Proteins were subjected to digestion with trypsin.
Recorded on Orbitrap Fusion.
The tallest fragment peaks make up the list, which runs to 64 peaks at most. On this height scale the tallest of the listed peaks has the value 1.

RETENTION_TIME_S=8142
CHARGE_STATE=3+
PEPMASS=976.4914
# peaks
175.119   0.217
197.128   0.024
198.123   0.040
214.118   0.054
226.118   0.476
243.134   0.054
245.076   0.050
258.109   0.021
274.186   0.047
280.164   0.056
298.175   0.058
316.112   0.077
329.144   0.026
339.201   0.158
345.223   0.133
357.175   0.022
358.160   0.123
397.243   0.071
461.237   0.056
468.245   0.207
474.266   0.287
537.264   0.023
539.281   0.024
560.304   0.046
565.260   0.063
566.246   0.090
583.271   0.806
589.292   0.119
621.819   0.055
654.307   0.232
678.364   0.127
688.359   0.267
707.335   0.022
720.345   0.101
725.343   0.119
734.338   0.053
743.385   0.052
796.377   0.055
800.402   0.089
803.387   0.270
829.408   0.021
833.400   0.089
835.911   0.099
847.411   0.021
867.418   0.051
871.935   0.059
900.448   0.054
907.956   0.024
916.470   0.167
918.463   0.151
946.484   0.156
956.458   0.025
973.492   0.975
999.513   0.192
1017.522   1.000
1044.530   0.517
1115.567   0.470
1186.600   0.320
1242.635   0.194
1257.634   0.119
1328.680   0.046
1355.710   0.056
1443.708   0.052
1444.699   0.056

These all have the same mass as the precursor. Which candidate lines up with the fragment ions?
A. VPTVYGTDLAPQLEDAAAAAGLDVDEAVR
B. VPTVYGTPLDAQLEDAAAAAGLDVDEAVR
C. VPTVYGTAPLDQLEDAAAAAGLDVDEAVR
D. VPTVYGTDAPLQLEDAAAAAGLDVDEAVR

A
b and y ions with a match: 24 for A, 21 for B, 21 for C and 22 for D.

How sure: high, 99%
Peak identities: y1 at 175.119, b2 at 197.128, PQ-CO internal at 198.123, AAA internal at 214.118, PQ internal at 226.118, LE internal at 243.134, ED internal at 245.076, DAA internal at 258.109, y2 at 274.186, b3-H2O at 280.164, b3 at 298.175, EDA internal at 316.112, DAAA internal at 329.144, PQL internal at 339.201, y3 at 345.223, AGLD internal at 357.175, LED internal at 358.160, b4 at 397.243, PTVY internal at 461.237, PQLE internal at 468.245, y4 at 474.266, b5 at 560.304, PQLED internal at 583.271, y5 at 589.292, PQLEDA internal at 654.307, y6 at 688.359, y7 at 803.387, b8 at 833.400, y8 at 916.470, b9 at 946.484, y9-NH3 at 956.458, y9 at 973.492, b10-H2O at 999.513, b10 at 1017.522, y10 at 1044.530, y11 at 1115.567, y12 at 1186.600, b12 at 1242.635, y13 at 1257.634, y14 at 1328.680, b13 at 1355.710, y15 at 1443.708, y15 iso1 at 1444.699